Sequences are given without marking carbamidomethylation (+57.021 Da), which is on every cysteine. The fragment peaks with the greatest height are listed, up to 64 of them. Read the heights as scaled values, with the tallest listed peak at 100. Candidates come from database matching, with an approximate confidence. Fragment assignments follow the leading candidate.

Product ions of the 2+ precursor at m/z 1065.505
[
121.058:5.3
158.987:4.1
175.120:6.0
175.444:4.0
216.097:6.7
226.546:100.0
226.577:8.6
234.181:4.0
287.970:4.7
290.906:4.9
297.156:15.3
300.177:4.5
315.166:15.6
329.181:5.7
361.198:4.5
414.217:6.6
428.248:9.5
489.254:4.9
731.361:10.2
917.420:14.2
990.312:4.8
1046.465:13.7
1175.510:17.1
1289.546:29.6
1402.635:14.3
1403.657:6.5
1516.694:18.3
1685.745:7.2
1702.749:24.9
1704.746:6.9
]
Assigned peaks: 175.120 = y1; 216.097 = internal SQ; 297.156 = b3-H2O; 315.166 = b3; 329.181 = internal SQI; 361.198 = y2; 428.248 = b4; 489.254 = y4; 731.361 = y6; 917.420 = y8; 1046.465 = y9; 1175.510 = y10; 1289.546 = y11; 1402.635 = y12; 1516.694 = y13; 1685.745 = y14-NH3; 1702.749 = y14
Likeliest peptide: VSQIWNLNEEGEQNGAWR, probability 99%
Modifications: none; Calculated monoisotopic mass: 2128.9926 Da; Share of listed intensity explained: 57%; Observed mass: 2128.995 Da; Order not fixed by the main ion series: V1-Q3, G11-E12, Q13-N14, G15-A16

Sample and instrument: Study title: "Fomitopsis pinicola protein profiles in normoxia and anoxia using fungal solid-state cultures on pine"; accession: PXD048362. Species: Fomitopsis pinicola. The protease used was trypsin. Measured on Orbitrap Exploris 480.